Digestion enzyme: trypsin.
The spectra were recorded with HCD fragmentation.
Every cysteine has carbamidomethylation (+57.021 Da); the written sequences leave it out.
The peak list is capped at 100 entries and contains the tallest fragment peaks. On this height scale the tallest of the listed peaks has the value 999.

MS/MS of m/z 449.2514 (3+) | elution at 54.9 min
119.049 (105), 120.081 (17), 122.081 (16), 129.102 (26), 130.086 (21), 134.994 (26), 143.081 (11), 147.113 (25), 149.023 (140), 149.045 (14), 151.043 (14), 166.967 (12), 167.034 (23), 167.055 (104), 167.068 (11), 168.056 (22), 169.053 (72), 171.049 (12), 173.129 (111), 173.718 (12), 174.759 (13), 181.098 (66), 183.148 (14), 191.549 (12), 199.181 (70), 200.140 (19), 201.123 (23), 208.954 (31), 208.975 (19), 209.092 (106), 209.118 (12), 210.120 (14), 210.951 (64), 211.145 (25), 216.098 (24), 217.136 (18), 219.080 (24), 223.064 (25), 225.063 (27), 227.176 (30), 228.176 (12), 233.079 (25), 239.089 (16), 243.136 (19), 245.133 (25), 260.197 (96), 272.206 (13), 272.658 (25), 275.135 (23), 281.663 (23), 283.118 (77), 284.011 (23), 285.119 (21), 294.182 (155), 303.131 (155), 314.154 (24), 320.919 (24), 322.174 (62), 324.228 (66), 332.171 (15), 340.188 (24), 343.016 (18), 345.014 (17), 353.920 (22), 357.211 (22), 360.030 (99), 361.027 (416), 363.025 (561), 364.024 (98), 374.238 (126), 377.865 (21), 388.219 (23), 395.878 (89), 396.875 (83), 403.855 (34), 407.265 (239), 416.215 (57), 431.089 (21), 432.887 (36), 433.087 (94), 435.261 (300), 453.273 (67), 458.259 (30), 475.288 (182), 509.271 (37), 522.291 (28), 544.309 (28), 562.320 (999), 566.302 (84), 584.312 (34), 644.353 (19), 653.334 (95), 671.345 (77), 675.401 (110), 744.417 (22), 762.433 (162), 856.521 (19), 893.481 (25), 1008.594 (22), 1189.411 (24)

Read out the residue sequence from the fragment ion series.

The 3+ precursor at m/z 449.2514 corresponds to a neutral mass of 1344.732 Da.

The y series goes from the C-terminus, and its starting value is water plus a proton (19.018):
y1 147.113: +128.095 = K
y2 260.197: +113.084 = L/I
y3 374.238: +114.041 = N
y4 475.288: +101.050 = T
y5 562.320: +87.032 = S
y6 675.401: +113.081 = L/I
y7 762.433: +87.032 = S
y8 893.481: +131.048 = M
End of the y ladder to MH+: 452.26 = an open gap

b series (read from the N-terminus; start 1.007, a proton):
b 340.188: +339.181 = an open gap
b 453.273: +113.085 = L/I
b 584.312: +131.039 = M
b 671.345: +87.033 = S

Combined: (339.181 Da)LMSLSTNLK. These steps give only the mass of each gap. L stands for leucine or isoleucine, which have the same mass.

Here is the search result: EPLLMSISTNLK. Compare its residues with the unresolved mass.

EPL weighs 339.179, for the gap of 339.181.
Its calculated mass is 1344.732 Da, and the precursor gives 1344.732.

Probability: 0.99
Annotated peaks:
- y5, 562.320
- b4-18, 435.261
- y4, 475.288
- y7, 762.433
- internal STN, 303.131
- y3, 374.238
- internal SI-28, 173.129
- y6, 675.401
- b2-18, 209.092
- y2, 260.197
- b6-18, 653.334
- b5-18, 566.302
- b6, 671.345
- internal LL-28, 199.181
- b4, 453.273
- internal PLL, 324.228
- b3-18, 322.174
- internal ISTN, 416.215
- b5, 584.312
- y4-17, 458.259
- internal LL, 227.176
- y5-18, 544.309
- y1-18, 129.102
- internal LM, 245.133
- y5-18(2+), 272.658
- y8, 893.481
- y1, 147.113
- internal PL, 211.145
- b3, 340.188
- internal TN, 216.098
- internal MS, 219.080
- y5(2+), 281.663
- internal SI, 201.123
- y3-17, 357.211
- y1-17, 130.086
- internal STN-18, 285.119
- internal LM-28, 217.136
- internal PL-28, 183.148